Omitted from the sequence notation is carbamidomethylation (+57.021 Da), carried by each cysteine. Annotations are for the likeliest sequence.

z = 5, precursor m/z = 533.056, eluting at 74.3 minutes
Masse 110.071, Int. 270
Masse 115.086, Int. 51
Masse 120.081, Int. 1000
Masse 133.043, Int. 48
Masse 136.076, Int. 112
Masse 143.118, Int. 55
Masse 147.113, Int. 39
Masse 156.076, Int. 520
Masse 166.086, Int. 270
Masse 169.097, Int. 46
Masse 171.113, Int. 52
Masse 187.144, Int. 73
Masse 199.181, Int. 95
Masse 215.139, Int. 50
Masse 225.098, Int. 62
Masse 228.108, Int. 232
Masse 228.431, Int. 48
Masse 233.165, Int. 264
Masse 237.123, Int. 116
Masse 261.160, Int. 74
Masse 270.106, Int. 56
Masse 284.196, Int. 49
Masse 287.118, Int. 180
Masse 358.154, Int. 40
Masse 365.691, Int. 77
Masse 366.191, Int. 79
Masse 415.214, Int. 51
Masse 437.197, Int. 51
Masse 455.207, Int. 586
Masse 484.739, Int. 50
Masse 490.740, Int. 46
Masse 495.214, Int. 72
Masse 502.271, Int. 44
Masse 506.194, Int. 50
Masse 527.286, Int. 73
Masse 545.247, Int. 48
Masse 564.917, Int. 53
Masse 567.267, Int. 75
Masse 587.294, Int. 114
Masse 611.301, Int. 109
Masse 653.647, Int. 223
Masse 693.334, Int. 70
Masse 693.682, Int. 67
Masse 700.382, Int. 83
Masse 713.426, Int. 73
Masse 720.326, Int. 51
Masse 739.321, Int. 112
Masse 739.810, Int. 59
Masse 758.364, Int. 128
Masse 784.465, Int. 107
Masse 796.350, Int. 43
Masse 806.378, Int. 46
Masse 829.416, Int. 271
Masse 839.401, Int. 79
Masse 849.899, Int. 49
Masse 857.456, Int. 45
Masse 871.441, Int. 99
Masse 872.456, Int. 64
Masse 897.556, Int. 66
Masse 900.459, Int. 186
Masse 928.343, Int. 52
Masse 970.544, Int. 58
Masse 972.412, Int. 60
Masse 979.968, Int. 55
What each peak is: 156.076: y1 +H; 287.118: y2 +M; 358.154: y3 +A; 455.207: y4 +P; 228.108: y4++; 972.412: y9; 739.321: y13++; 261.160: b2 +FL; 758.364: b6; 871.441: b7 +L; 979.968: b17++; 653.647: b17+++; 437.197: y4-H2O; 527.286: b9-H2O++; 233.165: a2; 169.097: int(PA); 187.144: int(TL-CO); 215.139: int(TL); 225.098: int(SH); 270.106: int(PGD); 506.194: int(ACHH); 110.071: imm(H); 120.081: imm(F); 133.043: imm(C(cam))
Best hit: FLSHCLLVTLACHHPGDFTPAMH
P(correct): 90%
Alternatives: -
Monoisotopic mass: 2660.2450 Da; Share of listed intensity explained: 58%; Bond coverage: 10 of 22; Cleavage: one end was not made by the enzyme; Residues whose order the peaks leave open: F1-L2, S3-L6, V8-L10, A11-H14, P15-D17, F18-T19

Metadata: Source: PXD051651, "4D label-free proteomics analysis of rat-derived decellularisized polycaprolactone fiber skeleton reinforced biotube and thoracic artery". Sample source (organism): Rattus norvegicus. Decellularized scaffolds trypsin-digested; peptides separated on EASY-nLC 1000 nano-UHPLC, NSI ionization, analysed label-free (4D) on Orbitrap Exploris 480. Sample details: material: decellularized polycaprolactone fiber reinforced biotube. Peptides were produced with trypsin as the protease. Fragment ions were generated by HCD.